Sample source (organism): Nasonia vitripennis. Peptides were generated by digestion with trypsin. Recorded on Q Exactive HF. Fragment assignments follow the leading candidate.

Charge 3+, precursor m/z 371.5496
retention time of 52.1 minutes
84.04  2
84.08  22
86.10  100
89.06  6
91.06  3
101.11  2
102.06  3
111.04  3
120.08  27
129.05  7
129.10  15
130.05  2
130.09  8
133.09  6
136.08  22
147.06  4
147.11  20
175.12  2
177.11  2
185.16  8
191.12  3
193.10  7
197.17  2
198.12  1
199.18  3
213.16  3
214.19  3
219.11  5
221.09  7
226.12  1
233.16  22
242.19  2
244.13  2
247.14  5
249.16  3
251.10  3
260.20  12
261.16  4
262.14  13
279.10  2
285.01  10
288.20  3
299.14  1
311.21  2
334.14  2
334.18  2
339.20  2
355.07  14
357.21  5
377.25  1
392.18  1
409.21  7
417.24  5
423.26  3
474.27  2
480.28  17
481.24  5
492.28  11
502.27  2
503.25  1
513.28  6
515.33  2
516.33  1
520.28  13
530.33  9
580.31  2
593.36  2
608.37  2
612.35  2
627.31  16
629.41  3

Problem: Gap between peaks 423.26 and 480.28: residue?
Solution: For a gap of 57.02, the match is glycine (G), with residue mass 57.02.

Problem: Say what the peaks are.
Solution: 147.11 = y1; 260.20 = y2; 423.26 = y3; 480.28 = y4; 593.36 = y5; 242.19 = b2; 357.21 = b3; 520.28 = b4; 129.10 = y1-H2O; 130.09 = y1-NH3; 339.20 = b3-H2O; 502.27 = b4-H2O; 503.25 = b4-NH3; 101.11 = a1; 214.19 = a2; 492.28 = a4; 193.10 = int GY-CO; 221.09 = int GY; 251.10 = int DY-CO; 279.10 = int DY; 334.18 = int YLG; 392.18 = int IDY; 84.08 = immonium K-NH3; 86.10 = immonium L/I; 136.08 = immonium Y

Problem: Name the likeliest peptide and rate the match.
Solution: KIDYLGYIK (very strong, 99%)

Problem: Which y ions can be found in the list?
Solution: y1, y2, y3, y4 and y5.